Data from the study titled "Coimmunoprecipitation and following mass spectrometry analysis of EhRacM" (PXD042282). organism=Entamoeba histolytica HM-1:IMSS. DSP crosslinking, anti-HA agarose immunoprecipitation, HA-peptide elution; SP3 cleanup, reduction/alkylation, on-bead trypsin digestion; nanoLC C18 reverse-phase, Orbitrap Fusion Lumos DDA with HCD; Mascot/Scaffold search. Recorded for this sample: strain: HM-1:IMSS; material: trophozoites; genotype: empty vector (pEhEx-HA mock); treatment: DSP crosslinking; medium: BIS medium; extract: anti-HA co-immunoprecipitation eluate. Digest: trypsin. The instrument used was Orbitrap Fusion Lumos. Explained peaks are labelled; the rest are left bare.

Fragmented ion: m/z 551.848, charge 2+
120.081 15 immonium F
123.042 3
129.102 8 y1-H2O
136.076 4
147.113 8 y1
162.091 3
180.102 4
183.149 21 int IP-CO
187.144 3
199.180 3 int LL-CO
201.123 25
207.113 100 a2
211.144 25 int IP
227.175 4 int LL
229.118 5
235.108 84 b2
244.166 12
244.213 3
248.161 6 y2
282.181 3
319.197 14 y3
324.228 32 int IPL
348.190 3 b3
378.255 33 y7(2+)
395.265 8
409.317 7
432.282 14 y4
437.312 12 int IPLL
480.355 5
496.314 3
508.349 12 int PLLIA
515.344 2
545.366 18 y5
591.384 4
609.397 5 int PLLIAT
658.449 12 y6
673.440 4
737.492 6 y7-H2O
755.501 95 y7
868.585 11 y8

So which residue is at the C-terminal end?
Lysine [K].

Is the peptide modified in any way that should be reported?
No reportable modification.

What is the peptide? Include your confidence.
SFIPLLIATK (0.99)

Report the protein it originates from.
Sulfotransferase (EHI_181190, C4M5Z1), residues 308 to 317.